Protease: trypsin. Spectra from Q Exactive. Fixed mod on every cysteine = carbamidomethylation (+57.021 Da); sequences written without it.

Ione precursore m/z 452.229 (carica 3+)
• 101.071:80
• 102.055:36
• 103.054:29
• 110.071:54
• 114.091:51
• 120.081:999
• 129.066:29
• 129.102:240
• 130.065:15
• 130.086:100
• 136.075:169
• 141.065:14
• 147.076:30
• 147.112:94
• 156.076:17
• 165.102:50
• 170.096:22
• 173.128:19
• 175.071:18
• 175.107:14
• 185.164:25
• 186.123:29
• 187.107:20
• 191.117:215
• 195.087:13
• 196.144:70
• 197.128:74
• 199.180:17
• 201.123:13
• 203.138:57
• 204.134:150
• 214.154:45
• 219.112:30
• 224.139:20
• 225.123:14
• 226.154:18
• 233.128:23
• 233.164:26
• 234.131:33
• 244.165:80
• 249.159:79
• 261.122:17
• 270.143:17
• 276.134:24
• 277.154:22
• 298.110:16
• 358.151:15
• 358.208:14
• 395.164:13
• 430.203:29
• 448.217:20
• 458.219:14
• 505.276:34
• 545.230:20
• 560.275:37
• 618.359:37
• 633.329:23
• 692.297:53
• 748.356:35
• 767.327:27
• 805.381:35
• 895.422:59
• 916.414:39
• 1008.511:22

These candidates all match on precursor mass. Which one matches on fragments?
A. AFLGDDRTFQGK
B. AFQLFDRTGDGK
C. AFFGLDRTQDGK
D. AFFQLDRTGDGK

Answer: B, AFQLFDRTGDGK.

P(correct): 0.99
Peak assignments: imm(Q) at 101.071, imm(F) at 120.081, y1-H2O at 129.102, y1-NH3 at 130.086, y1 at 147.112, y2-H2O at 186.123, y2-NH3 at 187.107, a2 at 191.117, y2 at 204.134, b2 at 219.112, internal FQ at 276.134, internal DRTG at 430.203, y8^2 at 448.217, y10-NH3^2 at 560.275, y6 at 633.329, y7 at 748.356, y8 at 895.422, y9 at 1008.511